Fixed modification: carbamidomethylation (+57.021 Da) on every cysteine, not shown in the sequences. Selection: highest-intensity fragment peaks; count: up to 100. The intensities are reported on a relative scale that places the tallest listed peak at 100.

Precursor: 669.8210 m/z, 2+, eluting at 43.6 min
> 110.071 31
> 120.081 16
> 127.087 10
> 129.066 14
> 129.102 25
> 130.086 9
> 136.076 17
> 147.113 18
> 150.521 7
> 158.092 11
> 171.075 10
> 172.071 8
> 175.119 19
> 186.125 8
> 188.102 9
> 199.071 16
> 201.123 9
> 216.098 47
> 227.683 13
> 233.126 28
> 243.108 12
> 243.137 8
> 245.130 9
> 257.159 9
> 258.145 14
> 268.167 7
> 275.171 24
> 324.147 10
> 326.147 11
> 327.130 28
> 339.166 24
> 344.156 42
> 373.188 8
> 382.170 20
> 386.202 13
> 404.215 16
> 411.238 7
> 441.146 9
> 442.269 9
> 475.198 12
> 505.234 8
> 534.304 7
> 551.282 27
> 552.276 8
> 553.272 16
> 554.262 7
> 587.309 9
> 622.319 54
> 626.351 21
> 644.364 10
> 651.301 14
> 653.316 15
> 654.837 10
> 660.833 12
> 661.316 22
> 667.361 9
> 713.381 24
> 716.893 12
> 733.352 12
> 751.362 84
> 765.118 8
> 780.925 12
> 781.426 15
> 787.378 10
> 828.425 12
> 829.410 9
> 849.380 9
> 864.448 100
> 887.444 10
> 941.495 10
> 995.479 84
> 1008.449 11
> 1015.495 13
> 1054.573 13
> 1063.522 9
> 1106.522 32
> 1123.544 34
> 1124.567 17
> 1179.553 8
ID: TNQMLEAFEQK, almost certain
Formula: C57H91N15O20S; Precursor error: -0.8 ppm; Share of listed intensity explained: 55%; Cleavages seen: 9 of 10; Protein match: N-acetylneuraminate lyase (NPL, Q9BXD5); Taxon: Homo sapiens; Precursor neutral mass: 1337.627 Da
Peaks accounted for: 120.081 -> immonium F, 129.102 -> y1-H2O, 130.086 -> y1-NH3, 147.113 -> y1, 188.102 -> a2, 199.071 -> b2-NH3, 216.098 -> b2, 243.108 -> internal NQ, 245.130 -> internal ML, 257.159 -> y2-H2O, 258.145 -> y2-NH3, 275.171 -> y2, 326.147 -> b3-H2O, 327.130 -> b3-NH3, 344.156 -> b3, 373.188 -> internal QML, 386.202 -> y3-H2O, 404.215 -> y3, 475.198 -> b4, 551.282 -> y4, 553.272 -> y9-H2O^2, 622.319 -> y5, 733.352 -> y6-H2O, 751.362 -> y6, 864.448 -> y7, 995.479 -> y8, 1106.522 -> y9-NH3, 1123.544 -> y9

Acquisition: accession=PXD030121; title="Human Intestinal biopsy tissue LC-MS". Sampled organism(s): Homo sapiens. Conditions of this sample: material: colon biopsy tissue; clinical group: severe ulcerative colitis; treatment: none (no infliximab history). Digestion was done with trypsin. Data were collected with HCD fragmentation on Orbitrap Exploris 480.